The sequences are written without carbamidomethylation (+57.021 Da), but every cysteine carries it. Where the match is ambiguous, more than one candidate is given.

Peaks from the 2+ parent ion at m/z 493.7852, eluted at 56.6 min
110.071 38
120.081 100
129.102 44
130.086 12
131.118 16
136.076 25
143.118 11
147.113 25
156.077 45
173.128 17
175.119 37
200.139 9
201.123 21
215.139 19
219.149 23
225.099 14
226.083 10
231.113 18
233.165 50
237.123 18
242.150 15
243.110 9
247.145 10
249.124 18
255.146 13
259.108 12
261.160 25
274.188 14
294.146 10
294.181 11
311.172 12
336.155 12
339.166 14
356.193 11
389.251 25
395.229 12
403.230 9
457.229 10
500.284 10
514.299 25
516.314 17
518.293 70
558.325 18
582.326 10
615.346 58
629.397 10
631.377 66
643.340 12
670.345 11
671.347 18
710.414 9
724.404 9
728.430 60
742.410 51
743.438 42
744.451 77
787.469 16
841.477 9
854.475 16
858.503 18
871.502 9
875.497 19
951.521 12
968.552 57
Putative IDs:
#1 QNLLETIR [very strong]
PTMs: none; Theoretical neutral mass: 985.5556 Da; Error: +0.2 ppm; Share of listed intensity explained: 19%; Bonds covered: 6 of 7; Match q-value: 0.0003; Precursor neutral mass: 985.556 Da
Identified fragments: y1+ at 175.119, b2-H2O+ at 225.099, b2-NH3+ at 226.083, b2+ at 243.110, b3-NH3+ at 339.166, b3+ at 356.193, y3+ at 389.251, y4-H2O+ at 500.284, y4+ at 518.293, y5+ at 631.377, y7-NH3+ at 841.477, y7+ at 858.503

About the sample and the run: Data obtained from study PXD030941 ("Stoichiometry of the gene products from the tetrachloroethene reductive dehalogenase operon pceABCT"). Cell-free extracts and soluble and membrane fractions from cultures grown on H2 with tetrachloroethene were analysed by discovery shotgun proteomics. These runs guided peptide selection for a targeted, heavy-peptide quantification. The sample was digested using trypsin. MS/MS acquired on Orbitrap Exploris 480.